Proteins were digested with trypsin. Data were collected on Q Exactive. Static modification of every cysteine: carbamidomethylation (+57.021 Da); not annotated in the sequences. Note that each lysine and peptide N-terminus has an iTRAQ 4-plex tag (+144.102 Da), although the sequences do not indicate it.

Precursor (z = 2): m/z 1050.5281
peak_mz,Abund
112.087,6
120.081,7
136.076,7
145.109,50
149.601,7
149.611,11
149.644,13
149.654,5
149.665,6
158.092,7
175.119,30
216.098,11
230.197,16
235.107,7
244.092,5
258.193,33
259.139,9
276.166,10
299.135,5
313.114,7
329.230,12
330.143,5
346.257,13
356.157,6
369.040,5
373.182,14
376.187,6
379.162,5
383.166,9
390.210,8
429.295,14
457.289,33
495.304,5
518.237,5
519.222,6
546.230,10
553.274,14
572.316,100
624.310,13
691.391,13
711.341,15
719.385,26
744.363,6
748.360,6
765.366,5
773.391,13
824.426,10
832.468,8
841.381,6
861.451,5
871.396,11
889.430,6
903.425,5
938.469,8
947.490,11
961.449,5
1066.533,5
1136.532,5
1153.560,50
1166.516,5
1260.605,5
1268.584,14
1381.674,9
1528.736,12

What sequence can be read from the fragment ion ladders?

Since the precursor at m/z 1050.5281 has charge 2+, its neutral mass is 2099.042 Da.

y ladder, starting at 19.018 for water plus a proton, read from the C-terminus:
y1 175.119: +156.101 = R
y2 276.166: +101.047 = T
y3 390.210: +114.044 = N
y4 553.274: +163.064 = Y
y5 624.310: +71.036 = A
y6 711.341: +87.031 = S
y7 824.426: +113.085 = L/I
y8 938.469: +114.043 = N
y9 1066.533: +128.064 = Q
y10 1153.560: +87.027 = S
y11 1268.584: +115.024 = D
y12 1381.674: +113.090 = L/I
y13 1528.736: +147.062 = F
From the final y ion to the full peptide (MH+): 571.31 = a gap, not read here

b ladder as read from the N-terminus, with a proton (1.007) as the base:
b1 258.193: +257.186 = L/I with the terminal +144.10
b2 329.230: +71.037 = A
b3 457.289: +128.059 = Q
b4 572.316: +115.027 = D
b5 719.385: +147.069 = F
b6 832.468: +113.083 = L/I
b7 947.490: +115.022 = D

LAQDFLDSQNLSAYNTR, calculated mass 2099.041 Da, is the peptide that was matched. The masses do not tell L from I, so that choice is not read from the ladders.

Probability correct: 99%
Peaks accounted for:
- b4, 572.32
- y10, 1153.56
- cleaved tag, 145.11
- b1, 258.19
- b3, 457.29
- y1, 175.12
- b5, 719.39
- a1, 230.20
- y6, 711.34
- a3, 429.30
- y4, 553.27
- y3-NH3, 373.18
- y11, 1268.58
- y5, 624.31
- a5, 691.39
- y13, 1528.74
- b2, 329.23
- int SQ, 216.10
- b7, 947.49
- y2, 276.17
- y7, 824.43
- y2-NH3, 259.14
- y12, 1381.67
- y8, 938.47
- y3, 390.21
- b6, 832.47
- F immonium, 120.08
- Y immonium, 136.08
- y1-NH3, 158.09
- int AY, 235.11
- int DFL, 376.19
- R-NH3 immonium, 112.09
- y10-NH3, 1136.53
- int QD, 244.09
- y9, 1066.53
- int YNT, 379.16
- int SQN, 330.14